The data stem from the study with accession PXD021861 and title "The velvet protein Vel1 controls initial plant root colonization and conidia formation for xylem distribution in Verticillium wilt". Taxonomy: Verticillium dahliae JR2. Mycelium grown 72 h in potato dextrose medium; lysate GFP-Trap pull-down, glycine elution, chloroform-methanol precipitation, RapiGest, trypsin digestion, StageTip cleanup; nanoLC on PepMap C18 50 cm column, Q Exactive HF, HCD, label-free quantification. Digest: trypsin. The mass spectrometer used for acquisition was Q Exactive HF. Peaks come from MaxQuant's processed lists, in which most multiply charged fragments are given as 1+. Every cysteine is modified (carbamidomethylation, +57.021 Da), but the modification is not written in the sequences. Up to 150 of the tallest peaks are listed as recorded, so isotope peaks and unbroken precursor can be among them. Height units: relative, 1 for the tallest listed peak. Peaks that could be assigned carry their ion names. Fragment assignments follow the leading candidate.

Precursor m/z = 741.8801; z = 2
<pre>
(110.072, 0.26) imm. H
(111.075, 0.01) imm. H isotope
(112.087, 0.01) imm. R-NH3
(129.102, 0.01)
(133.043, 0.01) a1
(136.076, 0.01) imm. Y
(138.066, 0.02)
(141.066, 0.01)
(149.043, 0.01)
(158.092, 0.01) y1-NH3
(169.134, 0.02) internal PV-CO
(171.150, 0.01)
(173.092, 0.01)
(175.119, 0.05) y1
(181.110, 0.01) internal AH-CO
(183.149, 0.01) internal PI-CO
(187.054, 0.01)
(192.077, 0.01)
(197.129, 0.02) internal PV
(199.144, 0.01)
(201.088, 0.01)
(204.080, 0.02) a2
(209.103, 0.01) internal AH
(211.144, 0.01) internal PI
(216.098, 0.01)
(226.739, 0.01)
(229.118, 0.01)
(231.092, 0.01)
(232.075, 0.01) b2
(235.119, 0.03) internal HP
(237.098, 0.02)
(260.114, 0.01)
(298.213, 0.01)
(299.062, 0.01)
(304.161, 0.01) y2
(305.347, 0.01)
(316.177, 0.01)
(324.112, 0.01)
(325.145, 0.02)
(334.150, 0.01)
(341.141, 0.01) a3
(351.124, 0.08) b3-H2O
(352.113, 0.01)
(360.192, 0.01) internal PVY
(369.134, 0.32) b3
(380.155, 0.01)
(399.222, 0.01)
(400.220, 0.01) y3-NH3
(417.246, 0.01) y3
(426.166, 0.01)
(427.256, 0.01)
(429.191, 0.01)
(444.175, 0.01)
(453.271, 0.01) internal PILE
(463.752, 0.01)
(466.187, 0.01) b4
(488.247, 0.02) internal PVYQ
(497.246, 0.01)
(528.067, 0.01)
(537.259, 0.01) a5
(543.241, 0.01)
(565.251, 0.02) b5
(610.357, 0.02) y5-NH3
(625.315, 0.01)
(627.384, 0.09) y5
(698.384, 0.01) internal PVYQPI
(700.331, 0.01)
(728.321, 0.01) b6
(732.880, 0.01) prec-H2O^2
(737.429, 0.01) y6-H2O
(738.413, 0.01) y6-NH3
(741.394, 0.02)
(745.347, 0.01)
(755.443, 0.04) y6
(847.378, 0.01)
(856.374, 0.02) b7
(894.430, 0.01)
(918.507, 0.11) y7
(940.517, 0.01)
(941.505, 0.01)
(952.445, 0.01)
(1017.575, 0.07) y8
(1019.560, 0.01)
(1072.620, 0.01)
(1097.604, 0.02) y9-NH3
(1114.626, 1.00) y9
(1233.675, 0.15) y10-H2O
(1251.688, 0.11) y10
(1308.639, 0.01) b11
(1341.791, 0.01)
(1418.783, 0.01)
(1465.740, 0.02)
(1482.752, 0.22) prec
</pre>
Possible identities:
1) CAHPVYQPILER - secure, 99%
Modifications: only the fixed ones
Formula: C66H103N19O18S
Monoisotopic mass: 1481.7449 Da
Cleavages seen: 9 of 11
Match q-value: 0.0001
Observed mass: 1481.746 Da
Order taken from the database: C1-A2, P8-I9